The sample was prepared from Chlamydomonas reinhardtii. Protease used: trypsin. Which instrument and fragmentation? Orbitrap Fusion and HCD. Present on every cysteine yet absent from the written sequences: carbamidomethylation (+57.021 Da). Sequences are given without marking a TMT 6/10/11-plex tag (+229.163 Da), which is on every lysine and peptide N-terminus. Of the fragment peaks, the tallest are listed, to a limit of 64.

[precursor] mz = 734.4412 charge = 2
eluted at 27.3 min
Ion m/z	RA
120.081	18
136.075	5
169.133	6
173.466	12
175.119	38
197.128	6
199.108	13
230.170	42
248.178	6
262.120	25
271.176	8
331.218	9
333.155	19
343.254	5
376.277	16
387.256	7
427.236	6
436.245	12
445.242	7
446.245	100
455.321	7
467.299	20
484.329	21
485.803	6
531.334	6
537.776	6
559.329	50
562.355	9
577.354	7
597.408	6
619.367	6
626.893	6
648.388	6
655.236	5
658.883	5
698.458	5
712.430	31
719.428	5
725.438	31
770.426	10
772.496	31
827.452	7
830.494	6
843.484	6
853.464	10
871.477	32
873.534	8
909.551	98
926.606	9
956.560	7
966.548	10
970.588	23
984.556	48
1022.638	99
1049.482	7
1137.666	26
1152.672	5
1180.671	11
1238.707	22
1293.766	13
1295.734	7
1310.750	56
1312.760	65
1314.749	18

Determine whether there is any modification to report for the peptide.
Modifications to report: none.

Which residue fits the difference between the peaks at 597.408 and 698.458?
gap=101.050; residue=threonine (T); residue mass=101.048

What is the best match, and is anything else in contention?
#1 TDLPNTLPVLR - 99%

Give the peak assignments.
169.13  int(PV-CO)
175.12  y1
197.13  int(PV)
230.17  tag ion
271.18  y2-NH3
331.22  b1
446.25  b2
467.30  y4-NH3
484.33  y4
531.33  a3
559.33  b3
597.41  y5
698.46  y6
725.44  prec-H2O++
770.43  b5
843.48  a6
853.46  b6-H2O
871.48  b6
909.55  y8
956.56  a7
966.55  b7-H2O
984.56  b7
1022.64  y9
1137.67  y10
1180.67  b9
1293.77  b10

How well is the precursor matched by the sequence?
m/z calculated: 734.4403. Resulting error: +1.3 ppm.